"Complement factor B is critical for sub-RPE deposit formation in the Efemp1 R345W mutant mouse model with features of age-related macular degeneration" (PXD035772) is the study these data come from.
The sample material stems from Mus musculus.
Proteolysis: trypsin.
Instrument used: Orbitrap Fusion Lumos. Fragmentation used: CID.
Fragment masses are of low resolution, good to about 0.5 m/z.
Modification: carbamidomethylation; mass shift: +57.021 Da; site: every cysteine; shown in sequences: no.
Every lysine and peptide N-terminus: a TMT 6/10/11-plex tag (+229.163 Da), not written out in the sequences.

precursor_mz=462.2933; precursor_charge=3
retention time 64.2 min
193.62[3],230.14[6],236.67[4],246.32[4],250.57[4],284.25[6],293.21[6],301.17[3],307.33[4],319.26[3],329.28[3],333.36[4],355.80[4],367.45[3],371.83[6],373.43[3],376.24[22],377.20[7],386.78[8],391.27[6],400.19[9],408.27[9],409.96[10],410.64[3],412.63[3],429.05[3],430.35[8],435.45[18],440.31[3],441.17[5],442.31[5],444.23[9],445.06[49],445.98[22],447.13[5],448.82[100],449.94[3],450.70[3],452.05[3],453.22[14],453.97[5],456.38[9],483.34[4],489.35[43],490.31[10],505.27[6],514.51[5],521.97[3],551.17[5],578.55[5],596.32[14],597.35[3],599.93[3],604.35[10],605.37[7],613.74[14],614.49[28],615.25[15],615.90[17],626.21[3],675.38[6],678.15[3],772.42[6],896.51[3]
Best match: RNLPADIK
ID confidence: 0.99
Chemical formula: C56[13C]8H111N15[15N]2O16; Monoisotopic mass: 1383.8604 Da; Matched intensity: 41%; Species: Mus musculus; Neutral mass: 1383.858 Da; Order not fixed by the main ion series: R1-L3
Fragment matches:
193.62[3] [?],230.14[6] [?],236.67[4] [?],246.32[4] [?],250.57[4] [?],284.25[6] [?],293.21[6] [?],301.17[3] [?],307.33[4] [?],319.26[3] [?],329.28[3] [?],333.36[4] [?],355.80[4] [b4++],367.45[3] [?],371.83[6] [?],373.43[3] [?],376.24[22] [y1],377.20[7] [y1 13C],386.78[8] [y5++],391.27[6] [b5++],400.19[9] [?],408.27[9] [?],409.96[10] [?],410.64[3] [?],412.63[3] [?],429.05[3] [?],430.35[8] [?],435.45[18] [?],440.31[3] [?],441.17[5] [?],442.31[5] [?],444.23[9] [?],445.06[49] [?],445.98[22] [?],447.13[5] [?],448.82[100] [b6++],449.94[3] [?],450.70[3] [?],452.05[3] [?],453.22[14] [?],453.97[5] [?],456.38[9] [parent-H2O+++],483.34[4] [?],489.35[43] [y2],490.31[10] [y2 13C],505.27[6] [?],514.51[5] [?],521.97[3] [?],551.17[5] [?],578.55[5] [?],596.32[14] [b3-NH3],597.35[3] [b3-NH3 13C],599.93[3] [?],604.35[10] [y3],605.37[7] [?],613.74[14] [?],614.49[28] [?],615.25[15] [?],615.90[17] [?],626.21[3] [?],675.38[6] [y4],678.15[3] [?],772.42[6] [y5],896.51[3] [b6]